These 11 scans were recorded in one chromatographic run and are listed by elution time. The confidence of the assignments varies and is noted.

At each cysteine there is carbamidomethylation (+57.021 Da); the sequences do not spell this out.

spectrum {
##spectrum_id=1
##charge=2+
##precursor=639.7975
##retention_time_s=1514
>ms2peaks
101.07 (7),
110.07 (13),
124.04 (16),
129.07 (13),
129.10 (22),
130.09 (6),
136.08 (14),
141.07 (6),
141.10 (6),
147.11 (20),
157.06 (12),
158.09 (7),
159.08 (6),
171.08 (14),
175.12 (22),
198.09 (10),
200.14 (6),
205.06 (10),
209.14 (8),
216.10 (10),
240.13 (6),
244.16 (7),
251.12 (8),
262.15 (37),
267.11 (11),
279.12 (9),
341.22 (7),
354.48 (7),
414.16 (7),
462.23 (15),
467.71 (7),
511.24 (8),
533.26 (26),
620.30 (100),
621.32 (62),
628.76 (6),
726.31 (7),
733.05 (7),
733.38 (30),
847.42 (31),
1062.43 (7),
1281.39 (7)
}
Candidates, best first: {"GASSENLSAAESR": 0.99}
Bond coverage: 9 of 12 | Order not shown by the fragments: G1-A2, S4-E5, A10-E11
Peak identities:
- y1, 175.12
- y2, 262.15
- y4, 462.23
- y5, 533.26
- y6, 620.30
- y7, 733.38
- y8, 847.42
- b2, 129.07
- b3, 216.10
- y1-NH3, 158.09
- b3-H2O, 198.09
- b5-H2O, 414.16
- a2, 101.07
- internal AS-H2O, 141.07
- internal AS, 159.08

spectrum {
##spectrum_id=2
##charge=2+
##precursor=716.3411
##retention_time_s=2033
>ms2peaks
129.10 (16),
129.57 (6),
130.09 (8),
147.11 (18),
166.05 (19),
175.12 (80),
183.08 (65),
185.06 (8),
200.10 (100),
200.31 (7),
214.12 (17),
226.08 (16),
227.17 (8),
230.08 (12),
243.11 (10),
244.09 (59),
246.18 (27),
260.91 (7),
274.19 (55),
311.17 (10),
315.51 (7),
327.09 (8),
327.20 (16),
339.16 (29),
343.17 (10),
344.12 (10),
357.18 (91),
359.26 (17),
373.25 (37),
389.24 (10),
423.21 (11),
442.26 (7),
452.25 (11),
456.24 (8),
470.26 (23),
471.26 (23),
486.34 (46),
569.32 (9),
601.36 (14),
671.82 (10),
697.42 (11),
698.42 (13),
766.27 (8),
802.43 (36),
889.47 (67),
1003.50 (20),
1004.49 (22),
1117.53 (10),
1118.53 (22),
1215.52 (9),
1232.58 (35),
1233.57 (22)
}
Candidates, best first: {"AQNN[Deamidated]NSSNDLVVR": 0.45, "AQNNN[Deamidated]SSNDLVVR": 0.45, "AQN[Deamidated]NNSSNDLVVR": 0.10}
These differ only in where the modification sits.
Peak identities (top candidate):
- y1, 175.12
- y2, 274.19
- y3, 373.25
- y4, 486.34
- y5, 601.36
- y7, 802.43
- y8, 889.47
- y9, 1003.50
- y10, 1118.53
- y11, 1232.58
- b2, 200.10
- y12-H2O++, 671.82
- b2-NH3, 183.08
- internal NN[Deamidated], 230.08
- internal QN, 243.11
- internal NN[Deamidated]N, 344.12

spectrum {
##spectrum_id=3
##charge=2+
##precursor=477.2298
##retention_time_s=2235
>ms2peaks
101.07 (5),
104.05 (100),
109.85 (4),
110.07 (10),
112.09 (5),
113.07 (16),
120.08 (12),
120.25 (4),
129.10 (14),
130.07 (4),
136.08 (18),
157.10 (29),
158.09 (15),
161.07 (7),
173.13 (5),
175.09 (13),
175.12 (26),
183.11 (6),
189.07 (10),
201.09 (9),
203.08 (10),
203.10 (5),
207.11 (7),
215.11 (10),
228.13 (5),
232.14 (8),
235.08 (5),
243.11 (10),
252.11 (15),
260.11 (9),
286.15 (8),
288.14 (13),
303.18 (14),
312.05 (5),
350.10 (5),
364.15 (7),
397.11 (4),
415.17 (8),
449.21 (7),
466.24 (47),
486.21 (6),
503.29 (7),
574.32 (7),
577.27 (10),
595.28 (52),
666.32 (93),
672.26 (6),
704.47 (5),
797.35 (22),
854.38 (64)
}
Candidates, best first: none found

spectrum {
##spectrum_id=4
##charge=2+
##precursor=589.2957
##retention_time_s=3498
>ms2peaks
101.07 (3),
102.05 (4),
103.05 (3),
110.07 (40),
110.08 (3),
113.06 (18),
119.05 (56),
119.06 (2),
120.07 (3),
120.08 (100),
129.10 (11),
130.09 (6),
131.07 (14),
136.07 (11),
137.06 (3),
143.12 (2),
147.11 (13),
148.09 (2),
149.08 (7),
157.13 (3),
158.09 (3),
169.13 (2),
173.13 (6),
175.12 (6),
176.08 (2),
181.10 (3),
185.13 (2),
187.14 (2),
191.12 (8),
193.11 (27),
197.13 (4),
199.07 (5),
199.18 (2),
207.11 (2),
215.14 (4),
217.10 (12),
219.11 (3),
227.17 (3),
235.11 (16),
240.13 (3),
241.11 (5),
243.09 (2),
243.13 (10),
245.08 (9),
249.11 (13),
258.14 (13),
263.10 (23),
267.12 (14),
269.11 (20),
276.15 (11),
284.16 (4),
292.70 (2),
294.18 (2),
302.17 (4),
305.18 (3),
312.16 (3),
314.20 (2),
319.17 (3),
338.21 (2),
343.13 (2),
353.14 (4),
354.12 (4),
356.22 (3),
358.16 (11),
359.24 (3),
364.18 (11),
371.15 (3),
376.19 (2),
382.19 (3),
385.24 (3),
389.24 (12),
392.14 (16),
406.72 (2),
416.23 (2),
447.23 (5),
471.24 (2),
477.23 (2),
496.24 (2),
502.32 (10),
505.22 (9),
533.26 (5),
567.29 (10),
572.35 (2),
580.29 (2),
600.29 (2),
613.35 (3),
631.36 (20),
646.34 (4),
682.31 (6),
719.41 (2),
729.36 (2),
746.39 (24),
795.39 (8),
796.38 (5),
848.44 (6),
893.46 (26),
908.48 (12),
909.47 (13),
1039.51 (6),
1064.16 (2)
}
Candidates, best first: {"HMLIDATYGR isolated at M+1": 0.95}
Bond coverage: 6 of 9 | Order not shown by the fragments: A6-G9
Peak identities:
- y1, 175.12
- y5, 567.29
- y6, 682.31
- y7, 795.39
- y8, 908.48
- y9, 1039.51
- b2, 269.11
- b3, 382.19
- y1-NH3, 158.09
- b3-H2O, 364.18
- a2, 241.11
- imm. H, 110.07
- imm. Y, 136.07
- y8 M+1, 909.47

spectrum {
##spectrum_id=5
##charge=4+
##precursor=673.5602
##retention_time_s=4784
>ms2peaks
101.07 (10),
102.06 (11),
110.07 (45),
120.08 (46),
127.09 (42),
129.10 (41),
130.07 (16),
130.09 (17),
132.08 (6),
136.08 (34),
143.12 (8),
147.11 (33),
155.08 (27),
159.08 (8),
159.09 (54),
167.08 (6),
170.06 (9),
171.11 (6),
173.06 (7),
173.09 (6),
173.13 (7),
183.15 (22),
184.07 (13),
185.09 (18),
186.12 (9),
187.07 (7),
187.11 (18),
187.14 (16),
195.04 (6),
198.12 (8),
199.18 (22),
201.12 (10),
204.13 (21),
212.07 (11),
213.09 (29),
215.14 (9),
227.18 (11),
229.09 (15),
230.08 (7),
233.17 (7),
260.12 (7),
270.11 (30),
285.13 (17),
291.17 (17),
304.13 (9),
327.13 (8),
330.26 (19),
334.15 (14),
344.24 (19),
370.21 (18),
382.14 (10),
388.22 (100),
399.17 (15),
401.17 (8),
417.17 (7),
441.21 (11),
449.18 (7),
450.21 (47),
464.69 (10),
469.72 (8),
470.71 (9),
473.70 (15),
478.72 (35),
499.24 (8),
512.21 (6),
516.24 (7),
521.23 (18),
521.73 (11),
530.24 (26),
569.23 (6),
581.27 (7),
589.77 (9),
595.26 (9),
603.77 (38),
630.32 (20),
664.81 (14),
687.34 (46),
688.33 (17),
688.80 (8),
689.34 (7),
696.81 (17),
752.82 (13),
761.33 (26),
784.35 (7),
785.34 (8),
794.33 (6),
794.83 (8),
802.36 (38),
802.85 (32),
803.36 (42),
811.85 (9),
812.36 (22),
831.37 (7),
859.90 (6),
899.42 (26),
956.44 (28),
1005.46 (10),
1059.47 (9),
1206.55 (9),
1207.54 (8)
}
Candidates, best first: {"NNGGGHANHSLFWETIGPN[Deamidated]GGGQPSGK": 0.98}
Bond coverage: 16 of 26 | Order not shown by the fragments: G3-S10, G21-Q23
Peak identities:
- y1, 147.11
- y2, 204.13
- y3, 291.17
- y4, 388.22
- y7, 630.32
- y8, 687.34
- y9, 802.36
- y10, 899.42
- y10++, 450.21
- y11, 956.44
- y11++, 478.72
- b2, 229.09
- b10++, 473.70
- b11, 1059.47
- b11++, 530.24
- b12++, 603.77
- b13++, 696.81
- b14++, 761.33
- b15++, 811.85
- y1-H2O, 129.10
- y1-NH3, 130.09
- y2-H2O, 186.12
- y2-NH3, 187.11
- y4-H2O, 370.21
- y5-NH3, 499.24
- y9-H2O, 784.35
- y9-NH3, 785.34
- y10-H2O++, 441.21
- y11-H2O++, 469.72
- b2-NH3, 212.07
- b10-H2O++, 464.69
- b11-H2O++, 521.23
- b11-NH3++, 521.73
- b12-NH3++, 595.26
- b14-NH3++, 752.82
- b15-H2O++, 802.85
- internal GP-CO, 127.09
- internal IG-CO, 143.12
- internal GP, 155.08
- internal PS-H2O, 167.08
- internal IG, 171.11
- internal N[Deamidated]G, 173.06
- internal SL-CO, 173.13
- internal PS, 185.09
- internal TI-CO, 187.14
- internal SL, 201.12
- internal PN[Deamidated], 213.09
- internal TI, 215.14
- internal GPN[Deamidated], 270.11
- internal GPN[Deamidated]G, 327.13
- internal FW, 334.15
- internal WET-H2O, 399.17
- internal WET, 417.17
- imm. Q, 101.07
- imm. E, 102.06
- imm. H, 110.07
- imm. F, 120.08
- imm. W, 159.09
- b15-H2O++ M+1, 803.36

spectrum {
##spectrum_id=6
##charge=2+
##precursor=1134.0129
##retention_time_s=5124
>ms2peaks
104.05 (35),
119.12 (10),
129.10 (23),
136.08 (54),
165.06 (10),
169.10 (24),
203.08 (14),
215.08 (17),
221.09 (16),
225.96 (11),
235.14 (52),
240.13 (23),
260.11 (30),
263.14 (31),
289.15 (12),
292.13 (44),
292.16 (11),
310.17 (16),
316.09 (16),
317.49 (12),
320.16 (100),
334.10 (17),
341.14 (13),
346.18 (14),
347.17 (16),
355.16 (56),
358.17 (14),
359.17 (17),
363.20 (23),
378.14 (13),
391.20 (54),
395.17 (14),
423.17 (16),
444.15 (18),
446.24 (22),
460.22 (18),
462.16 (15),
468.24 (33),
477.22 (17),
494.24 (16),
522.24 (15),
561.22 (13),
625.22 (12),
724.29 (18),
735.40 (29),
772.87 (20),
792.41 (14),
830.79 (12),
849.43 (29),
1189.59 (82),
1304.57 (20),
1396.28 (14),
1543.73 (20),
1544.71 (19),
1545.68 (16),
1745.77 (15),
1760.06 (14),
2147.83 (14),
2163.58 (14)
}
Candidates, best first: {"VYGPMDDPLDGPN[Deamidated]GEAGLSAYK": 0.40, "VYGPMDDPLDGPNGEAGLSAYK isolated at M+1": 0.10}
Deamidation and a 13C precursor both add about 1 Da.
Peak identities (top candidate):
- y2, 310.17
- y4, 468.24
- b2, 263.14
- b3, 320.16
- y1-H2O, 129.10
- y3-H2O, 363.20
- a2, 235.14
- imm. M, 104.05
- imm. Y, 136.08

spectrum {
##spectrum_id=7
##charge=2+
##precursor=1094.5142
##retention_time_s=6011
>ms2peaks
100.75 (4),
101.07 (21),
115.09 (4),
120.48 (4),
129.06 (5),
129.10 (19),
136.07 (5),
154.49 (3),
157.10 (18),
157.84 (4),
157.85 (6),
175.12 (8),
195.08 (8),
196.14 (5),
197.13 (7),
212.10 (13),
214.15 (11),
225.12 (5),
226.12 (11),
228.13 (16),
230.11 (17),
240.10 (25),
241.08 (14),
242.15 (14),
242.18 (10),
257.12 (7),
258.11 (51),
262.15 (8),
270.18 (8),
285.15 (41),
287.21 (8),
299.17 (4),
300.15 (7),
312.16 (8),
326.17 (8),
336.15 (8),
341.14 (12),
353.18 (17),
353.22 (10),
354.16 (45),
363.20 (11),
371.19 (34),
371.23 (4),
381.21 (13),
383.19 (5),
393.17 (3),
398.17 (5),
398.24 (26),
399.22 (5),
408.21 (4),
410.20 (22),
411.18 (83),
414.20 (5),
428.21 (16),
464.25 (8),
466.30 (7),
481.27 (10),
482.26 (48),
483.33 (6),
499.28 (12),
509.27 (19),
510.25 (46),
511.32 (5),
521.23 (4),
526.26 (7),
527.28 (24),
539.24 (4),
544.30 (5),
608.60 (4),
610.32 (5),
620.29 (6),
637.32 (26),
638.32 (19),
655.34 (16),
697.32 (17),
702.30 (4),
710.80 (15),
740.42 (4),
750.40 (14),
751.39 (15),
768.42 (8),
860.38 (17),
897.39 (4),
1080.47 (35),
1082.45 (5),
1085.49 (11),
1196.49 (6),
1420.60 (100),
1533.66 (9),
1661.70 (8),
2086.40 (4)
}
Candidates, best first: {"QELGVQIPQDGYYGNYTSR": 0.99}
Bond coverage: 13 of 18 | Order not shown by the fragments: Q1-E2, P8-D10, G11-Y12, G14-N15
Peak identities:
- y1, 175.12
- y2, 262.15
- y3, 363.20
- y4, 526.26
- y6, 697.32
- y7, 860.38
- y9, 1080.47
- y12, 1420.60
- y12++, 710.80
- b2, 258.11
- b3, 371.19
- b4, 428.21
- b5, 527.28
- b6, 655.34
- b7, 768.42
- y12-NH3++, 702.30
- b2-H2O, 240.10
- b2-NH3, 241.08
- b3-H2O, 353.18
- b3-NH3, 354.16
- b4-H2O, 410.20
- b4-NH3, 411.18
- b5-H2O, 509.27
- b5-NH3, 510.25
- b6-H2O, 637.32
- b6-NH3, 638.32
- b7-NH3, 751.39
- a1, 101.07
- a2, 230.11
- a5, 499.28
- a7, 740.42
- internal GV-CO, 129.10
- internal GV, 157.10
- internal QI-CO, 214.15
- internal PQ, 226.12
- internal VQ, 228.13
- internal QI, 242.15
- internal LGV, 270.18
- internal GVQ, 285.15
- internal ELG, 300.15
- internal PQD, 341.14
- internal PQDG, 398.17
- internal LGVQ, 398.24
- internal ELGV, 399.22
- imm. Y, 136.07

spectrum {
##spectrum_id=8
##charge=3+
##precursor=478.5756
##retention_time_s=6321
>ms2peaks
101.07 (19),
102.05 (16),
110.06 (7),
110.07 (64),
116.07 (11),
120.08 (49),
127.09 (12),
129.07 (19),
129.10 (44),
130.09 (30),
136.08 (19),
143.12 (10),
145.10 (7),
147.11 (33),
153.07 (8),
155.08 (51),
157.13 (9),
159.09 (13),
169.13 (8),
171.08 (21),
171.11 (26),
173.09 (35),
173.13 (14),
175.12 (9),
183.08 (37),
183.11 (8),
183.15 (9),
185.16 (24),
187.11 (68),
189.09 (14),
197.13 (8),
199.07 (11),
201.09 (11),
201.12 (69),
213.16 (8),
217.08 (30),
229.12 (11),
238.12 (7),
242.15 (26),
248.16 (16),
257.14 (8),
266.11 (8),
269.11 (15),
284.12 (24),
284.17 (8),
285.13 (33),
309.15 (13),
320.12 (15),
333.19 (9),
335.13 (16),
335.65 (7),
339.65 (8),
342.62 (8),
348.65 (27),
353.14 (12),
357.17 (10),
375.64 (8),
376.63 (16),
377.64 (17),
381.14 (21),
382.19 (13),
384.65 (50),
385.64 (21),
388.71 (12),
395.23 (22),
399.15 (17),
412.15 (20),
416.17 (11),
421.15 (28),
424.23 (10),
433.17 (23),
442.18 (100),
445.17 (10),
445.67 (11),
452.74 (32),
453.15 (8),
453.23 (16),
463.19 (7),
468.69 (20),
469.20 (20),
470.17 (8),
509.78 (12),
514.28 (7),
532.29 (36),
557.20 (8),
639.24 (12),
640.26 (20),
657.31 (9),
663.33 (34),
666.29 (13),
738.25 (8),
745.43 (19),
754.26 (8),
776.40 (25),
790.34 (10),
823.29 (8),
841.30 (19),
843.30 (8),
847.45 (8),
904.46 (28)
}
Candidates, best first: {"EATDLGALMHFTK": 0.99}
Bond coverage: 9 of 12 | Order not shown by the fragments: E1-A2, T3-L5
Peak identities:
- y1, 147.11
- y2, 248.16
- y3, 395.23
- y4, 532.29
- y5, 663.33
- y6, 776.40
- y6++, 388.71
- y7, 847.45
- y7++, 424.23
- y8, 904.46
- y8++, 452.74
- b2, 201.09
- y1-H2O, 129.10
- y1-NH3, 130.09
- y2-NH3++, 116.07
- y4-H2O, 514.28
- b2-H2O, 183.08
- b3-H2O, 284.12
- b4-H2O, 399.15
- a1, 102.05
- a2, 173.09
- internal LGA, 242.15
- internal DLGA, 357.17
- internal LMH, 382.19
- internal MHF, 416.17
- imm. H, 110.07
- imm. F, 120.08

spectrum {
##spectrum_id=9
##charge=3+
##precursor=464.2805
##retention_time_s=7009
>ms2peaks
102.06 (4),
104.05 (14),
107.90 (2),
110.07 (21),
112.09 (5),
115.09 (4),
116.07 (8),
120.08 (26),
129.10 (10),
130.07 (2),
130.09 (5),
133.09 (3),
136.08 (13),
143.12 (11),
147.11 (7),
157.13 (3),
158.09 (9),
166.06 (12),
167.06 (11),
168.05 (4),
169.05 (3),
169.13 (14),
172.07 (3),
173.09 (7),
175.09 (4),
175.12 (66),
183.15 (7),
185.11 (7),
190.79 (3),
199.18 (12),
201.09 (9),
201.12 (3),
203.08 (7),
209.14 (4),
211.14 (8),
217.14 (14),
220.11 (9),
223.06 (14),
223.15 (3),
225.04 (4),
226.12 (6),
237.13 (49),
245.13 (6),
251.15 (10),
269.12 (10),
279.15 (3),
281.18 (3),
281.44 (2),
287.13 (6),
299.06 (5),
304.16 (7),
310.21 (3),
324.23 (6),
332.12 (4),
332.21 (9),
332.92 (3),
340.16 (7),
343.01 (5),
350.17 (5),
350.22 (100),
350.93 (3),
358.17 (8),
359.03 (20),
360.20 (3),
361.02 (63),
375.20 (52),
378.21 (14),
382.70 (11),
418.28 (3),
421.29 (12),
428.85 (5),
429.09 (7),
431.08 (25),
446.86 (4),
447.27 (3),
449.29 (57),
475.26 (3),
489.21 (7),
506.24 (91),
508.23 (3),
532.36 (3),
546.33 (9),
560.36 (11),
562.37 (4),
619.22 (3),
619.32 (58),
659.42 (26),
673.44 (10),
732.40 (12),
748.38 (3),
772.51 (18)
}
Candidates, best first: unknown

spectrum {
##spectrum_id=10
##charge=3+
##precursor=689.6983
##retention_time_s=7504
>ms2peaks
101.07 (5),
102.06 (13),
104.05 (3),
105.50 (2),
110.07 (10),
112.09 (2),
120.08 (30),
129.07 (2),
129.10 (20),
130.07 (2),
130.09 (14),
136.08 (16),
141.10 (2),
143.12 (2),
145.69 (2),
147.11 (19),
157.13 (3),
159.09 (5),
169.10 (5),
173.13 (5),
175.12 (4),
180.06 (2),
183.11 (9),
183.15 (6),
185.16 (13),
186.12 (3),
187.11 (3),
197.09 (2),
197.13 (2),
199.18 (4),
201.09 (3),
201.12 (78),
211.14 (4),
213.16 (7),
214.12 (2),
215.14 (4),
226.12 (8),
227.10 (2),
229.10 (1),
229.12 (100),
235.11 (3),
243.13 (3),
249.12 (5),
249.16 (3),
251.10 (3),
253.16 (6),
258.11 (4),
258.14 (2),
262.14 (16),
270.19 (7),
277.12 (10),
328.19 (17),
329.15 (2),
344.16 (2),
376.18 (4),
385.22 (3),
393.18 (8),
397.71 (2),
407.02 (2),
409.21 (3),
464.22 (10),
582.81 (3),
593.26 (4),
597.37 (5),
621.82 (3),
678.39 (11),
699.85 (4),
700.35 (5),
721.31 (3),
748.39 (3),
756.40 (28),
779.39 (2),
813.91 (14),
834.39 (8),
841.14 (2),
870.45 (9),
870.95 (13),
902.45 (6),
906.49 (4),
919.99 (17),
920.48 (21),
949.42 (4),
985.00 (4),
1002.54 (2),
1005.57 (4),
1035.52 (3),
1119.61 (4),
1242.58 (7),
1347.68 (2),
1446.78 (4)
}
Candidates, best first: {"VEVID[Methyl]IKPPIDIQEAMDK": 0.50, "VEVIDIK[Methyl]PPIDIQEAMDK": 0.30, "VEVIDIKPPID[Methyl]IQEAMDK": 0.05}
These differ only in where the modification sits.
Peak identities (top candidate):
- y1, 147.11
- y2, 262.14
- y3, 393.18
- y4, 464.22
- y5, 593.26
- y6, 721.31
- y7, 834.39
- y8, 949.42
- y14++, 813.91
- y15++, 870.45
- y16++, 919.99
- b2, 229.12
- b3, 328.19
- y1-H2O, 129.10
- y1-NH3, 130.09
- a2, 201.12
- internal PI-CO, 183.15
- internal VI-CO, 185.16
- internal EA, 201.09
- internal PI, 211.14
- internal VI, 213.16
- internal ID[Methyl]-CO, 215.14
- internal ID[Methyl], 243.13
- internal QE, 258.11
- imm. Q, 101.07
- imm. E, 102.06
- imm. M, 104.05
- y15++ M+1, 870.95
- y16++ M+1, 920.48

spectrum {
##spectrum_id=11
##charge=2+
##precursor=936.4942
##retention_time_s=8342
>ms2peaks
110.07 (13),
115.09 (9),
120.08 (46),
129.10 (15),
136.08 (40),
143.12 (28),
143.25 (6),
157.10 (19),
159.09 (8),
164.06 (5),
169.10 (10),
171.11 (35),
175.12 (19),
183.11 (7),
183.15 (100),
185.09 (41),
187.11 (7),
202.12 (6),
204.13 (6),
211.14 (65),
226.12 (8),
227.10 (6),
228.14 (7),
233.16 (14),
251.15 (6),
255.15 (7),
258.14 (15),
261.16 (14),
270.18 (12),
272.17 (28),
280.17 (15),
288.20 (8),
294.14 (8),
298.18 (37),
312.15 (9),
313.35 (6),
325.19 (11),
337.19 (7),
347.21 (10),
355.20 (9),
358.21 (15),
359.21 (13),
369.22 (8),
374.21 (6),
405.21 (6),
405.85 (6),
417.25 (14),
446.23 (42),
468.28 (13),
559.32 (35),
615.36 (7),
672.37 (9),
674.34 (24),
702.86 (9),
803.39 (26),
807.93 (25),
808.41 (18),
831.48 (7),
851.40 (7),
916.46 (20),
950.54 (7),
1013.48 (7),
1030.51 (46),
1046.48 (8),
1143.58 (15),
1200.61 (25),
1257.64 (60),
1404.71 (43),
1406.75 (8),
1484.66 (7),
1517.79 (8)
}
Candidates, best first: no reliable match

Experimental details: Enzyme used for proteolysis: trypsin. Fragmentation: HCD; instrument: Q Exactive.